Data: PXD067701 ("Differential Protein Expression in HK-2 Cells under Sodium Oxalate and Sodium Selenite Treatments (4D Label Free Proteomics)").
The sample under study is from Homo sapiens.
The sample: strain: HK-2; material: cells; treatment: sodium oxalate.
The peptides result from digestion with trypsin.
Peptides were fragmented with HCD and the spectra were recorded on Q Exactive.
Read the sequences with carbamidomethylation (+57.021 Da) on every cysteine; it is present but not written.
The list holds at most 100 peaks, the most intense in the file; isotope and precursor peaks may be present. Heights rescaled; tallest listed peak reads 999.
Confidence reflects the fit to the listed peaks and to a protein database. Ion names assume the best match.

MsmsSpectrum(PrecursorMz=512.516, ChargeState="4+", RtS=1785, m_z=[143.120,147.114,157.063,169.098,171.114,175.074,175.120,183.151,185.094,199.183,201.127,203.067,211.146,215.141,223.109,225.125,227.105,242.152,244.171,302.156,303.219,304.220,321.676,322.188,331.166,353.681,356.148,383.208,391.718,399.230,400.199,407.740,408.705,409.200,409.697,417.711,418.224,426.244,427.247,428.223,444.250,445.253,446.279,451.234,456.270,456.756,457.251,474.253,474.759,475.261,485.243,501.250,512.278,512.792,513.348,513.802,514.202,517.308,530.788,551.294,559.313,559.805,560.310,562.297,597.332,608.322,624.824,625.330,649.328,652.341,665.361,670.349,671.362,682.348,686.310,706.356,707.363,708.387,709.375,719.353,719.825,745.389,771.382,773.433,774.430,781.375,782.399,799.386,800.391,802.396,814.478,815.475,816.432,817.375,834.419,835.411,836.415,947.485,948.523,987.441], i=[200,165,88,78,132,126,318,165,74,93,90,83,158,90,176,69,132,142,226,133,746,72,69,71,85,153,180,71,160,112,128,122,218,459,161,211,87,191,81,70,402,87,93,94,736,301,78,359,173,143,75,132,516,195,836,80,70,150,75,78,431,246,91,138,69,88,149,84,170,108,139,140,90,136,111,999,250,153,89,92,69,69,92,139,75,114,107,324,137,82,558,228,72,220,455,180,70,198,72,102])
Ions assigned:
internal GL-CO: 143.120
internal GL: 171.114
a2: 175.074
y1: 175.120
internal LP-CO: 183.151
b2: 203.067
internal LP: 211.146
internal PE: 227.105
internal LQ: 242.152
internal MGL: 302.156
y2: 303.219
y2 M+1: 304.220
b3: 331.166
y7 2+: 353.681
internal PEE: 356.148
b7 2+: 400.199
y8-H2O 2+: 408.705
y8-NH3 2+: 409.200
y8-NH3 2+ M+1: 409.697
y8 2+: 417.711
b4-H2O: 426.244
b4-H2O M+1: 427.247
b4: 444.250
b4 M+1: 445.253
y4-H2O: 457.251
y9 2+: 474.253
y9 2+ M+1: 474.759
y9 2+ M+2: 475.261
y10 2+: 530.788
y11 2+: 559.313
y5: 562.297
y12 2+: 624.824
y12 2+ M+1: 625.330
y6: 649.328
b6-H2O: 652.341
b6: 670.349
y7: 706.356
y7 M+1: 707.363
b7-H2O: 781.375
b7: 799.386
b7 M+1: 800.391
y15 2+: 802.396
y8-NH3: 817.375
y8: 834.419
y9: 947.485
b9: 987.441
Candidate: SDKLPEEMGLLQGSSGDKR (prob. 0.99)
Elemental formula: C84H143N25O32S | Intensity explained: 54% | Backbone bonds with an ion: 14 of 18 | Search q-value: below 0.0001 | Organism: Homo sapiens | Precursor neutral mass: 2046.035 Da | Order taken from the database: S1-D2, P5-E6, S15-D17